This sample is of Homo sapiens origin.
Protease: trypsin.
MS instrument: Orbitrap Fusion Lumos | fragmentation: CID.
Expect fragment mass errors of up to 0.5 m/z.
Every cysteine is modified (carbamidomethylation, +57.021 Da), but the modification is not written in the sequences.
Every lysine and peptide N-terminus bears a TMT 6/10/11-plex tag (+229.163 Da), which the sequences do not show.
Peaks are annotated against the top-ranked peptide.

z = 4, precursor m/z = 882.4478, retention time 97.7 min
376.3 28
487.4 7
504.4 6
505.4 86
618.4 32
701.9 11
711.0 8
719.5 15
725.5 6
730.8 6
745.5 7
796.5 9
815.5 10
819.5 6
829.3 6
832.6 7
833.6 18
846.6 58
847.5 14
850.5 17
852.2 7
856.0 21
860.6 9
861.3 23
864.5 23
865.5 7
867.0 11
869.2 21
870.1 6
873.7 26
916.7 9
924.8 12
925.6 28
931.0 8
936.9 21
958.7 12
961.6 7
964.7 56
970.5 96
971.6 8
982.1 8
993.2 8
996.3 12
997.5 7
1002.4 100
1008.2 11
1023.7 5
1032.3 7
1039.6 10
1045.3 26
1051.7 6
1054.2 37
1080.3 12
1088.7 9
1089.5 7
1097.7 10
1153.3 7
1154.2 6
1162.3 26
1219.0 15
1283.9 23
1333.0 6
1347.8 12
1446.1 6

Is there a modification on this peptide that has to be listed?
No, none to report.

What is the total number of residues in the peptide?
Length: 29 residues.

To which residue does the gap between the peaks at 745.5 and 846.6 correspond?
A gap of 101.1 fits threonine (T), residue mass 101.0.

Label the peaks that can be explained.
376.3: y1 +K | 505.4: y2 +E | 618.4: y3 +I | 719.5: y4 +T | 833.6: y5 +N | 961.6: y6 +Q | 711.0: y10²⁺ | 1008.2: y27³⁺ | 745.5: b5 | 846.6: b6 +T | 832.6: b14²⁺ | 1054.2: b19²⁺ | 1097.7: b20²⁺ +S | 1162.3: b21²⁺ +E | 1219.0: b22²⁺ +N | 1347.8: b24²⁺ +EQ | 487.4: y2-H2O | 815.5: y5-H2O | 867.0: b15-H2O²⁺ | 916.7: b16-H2O²⁺ | 1088.7: b20-H2O²⁺ | 1153.3: b21-H2O²⁺ | 1446.1: b26-H2O²⁺ | 925.6: b7-H2O or b16²⁺ | 1283.9: b23²⁺ or y22-H2O²⁺ | 847.5: b6 13C

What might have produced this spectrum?
EFAPATPPSTPHNSSVGSLSENEQNTIEK
Chance of being right: 99%

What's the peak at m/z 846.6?
m/z 846.6 is b6: the first 6 residues (EFAPAT), charge 1+.